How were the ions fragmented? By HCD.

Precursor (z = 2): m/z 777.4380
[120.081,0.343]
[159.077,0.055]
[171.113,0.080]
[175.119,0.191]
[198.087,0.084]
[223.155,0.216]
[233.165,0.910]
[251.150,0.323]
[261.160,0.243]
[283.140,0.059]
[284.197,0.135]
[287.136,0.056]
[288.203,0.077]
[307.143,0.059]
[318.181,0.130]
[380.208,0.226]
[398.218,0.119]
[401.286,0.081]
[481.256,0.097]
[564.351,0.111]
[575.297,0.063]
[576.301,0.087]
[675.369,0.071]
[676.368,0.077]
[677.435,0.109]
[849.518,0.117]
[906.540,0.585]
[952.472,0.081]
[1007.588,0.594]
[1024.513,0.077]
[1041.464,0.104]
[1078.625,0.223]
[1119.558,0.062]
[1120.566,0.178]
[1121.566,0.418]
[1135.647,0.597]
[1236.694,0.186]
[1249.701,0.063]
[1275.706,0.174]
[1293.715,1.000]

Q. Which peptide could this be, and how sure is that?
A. FIGTGATGATLYLLR [firm, 99%]

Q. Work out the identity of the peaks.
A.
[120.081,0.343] [imm. F]
[159.077,0.055] [internal GT]
[171.113,0.080] [internal IG]
[175.119,0.191] [y(1)+]
[198.087,0.084] [?]
[223.155,0.216] [?]
[233.165,0.910] [a(2)+]
[251.150,0.323] [?]
[261.160,0.243] [b(2)+]
[283.140,0.059] [?]
[284.197,0.135] [?]
[287.136,0.056] [internal GTGA]
[288.203,0.077] [y(2)+]
[307.143,0.059] [?]
[318.181,0.130] [b(3)+]
[380.208,0.226] [?]
[398.218,0.119] [?]
[401.286,0.081] [y(3)+]
[481.256,0.097] [?]
[564.351,0.111] [y(4)+]
[575.297,0.063] [?]
[576.301,0.087] [?]
[675.369,0.071] [?]
[676.368,0.077] [?]
[677.435,0.109] [y(5)+]
[849.518,0.117] [y(7)+]
[906.540,0.585] [y(8)+]
[952.472,0.081] [?]
[1007.588,0.594] [y(9)+]
[1024.513,0.077] [?]
[1041.464,0.104] [?]
[1078.625,0.223] [y(10)+]
[1119.558,0.062] [?]
[1120.566,0.178] [?]
[1121.566,0.418] [?]
[1135.647,0.597] [y(11)+]
[1236.694,0.186] [y(12)+]
[1249.701,0.063] [?]
[1275.706,0.174] [y(13)-H2O+]
[1293.715,1.000] [y(13)+]

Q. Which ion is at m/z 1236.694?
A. That's y(12)+ at m/z 1236.694, in other words the last 12 residues (TGATGATLYLLR), charge 1+.

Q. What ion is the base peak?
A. For m/z 1293.715, the assignment is y(13)+: the last 13 residues (GTGATGATLYLLR), charge 1+.

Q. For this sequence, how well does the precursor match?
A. The theoretical m/z is 777.4379, which gives an error of +0.1 ppm.